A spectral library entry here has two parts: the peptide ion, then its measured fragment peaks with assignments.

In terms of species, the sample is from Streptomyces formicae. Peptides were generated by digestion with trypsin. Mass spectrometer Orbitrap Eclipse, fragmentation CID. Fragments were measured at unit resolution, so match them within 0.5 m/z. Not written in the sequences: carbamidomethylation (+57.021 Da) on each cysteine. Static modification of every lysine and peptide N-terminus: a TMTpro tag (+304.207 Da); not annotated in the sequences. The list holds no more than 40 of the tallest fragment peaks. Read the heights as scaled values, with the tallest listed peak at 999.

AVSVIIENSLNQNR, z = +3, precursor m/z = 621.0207
289.1 67 [y2]
311.1 80
329.1 75
387.7 165
388.3 116
417.2 86 [y3]
442.3 157
444.3 217
444.9 184
451.3 250
453.3 82
508.8 152 [b7++]
509.4 148
514.3 58 [y4-NH3]
531.3 215 [y4]
532.3 86 [y4 13C]
598.4 206
600.4 76 [b9-H2O++]
600.9 113
604.4 69
609.8 999 [b9++]
644.4 194 [y5]
656.9 137 [b10-H2O++]
657.4 242
661.4 129 [b4]
662.4 59 [b4 13C]
731.4 75 [y6]
774.5 227 [b5]
775.5 139 [b5 13C]
787.0 79 [b12++]
787.6 194
791.3 87
800.5 346
828.4 88 [y7-NH3]
844.4 72 [b13++]
845.5 91 [y7]
846.4 57 [y7 13C]
913.6 116
957.4 62 [y8-NH3]
958.5 73
Match probability: 99%

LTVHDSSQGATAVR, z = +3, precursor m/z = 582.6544
378.2 234 [b4++]
418.6 150
435.8 572 [b5++]
436.3 203
451.3 372
452.3 173
479.2 367 [b6++]
479.7 136
508.9 134
513.8 212 [b7-H2O++]
517.4 156 [y5]
523.0 785 [b7++]
540.7 134
547.7 999
555.9 238 [y11-H2O++]
556.4 197
556.8 173
564.8 712 [y11++]
565.4 236
567.1 135
570.6 221
571.0 288
571.6 163
573.8 384
574.4 573 [y6]
576.7 329 [precursor-H2O+++]
600.6 190
618.5 543 [b3]
642.2 135
646.4 264
702.3 175 [y7]
713.3 141
786.4 133 [b13++]
789.5 216 [y8]
795.3 200
876.5 303 [y9]
877.5 131 [y9 13C]
991.5 392 [y10]
992.5 153 [y10 13C]
1007.6 135
Match probability: 99%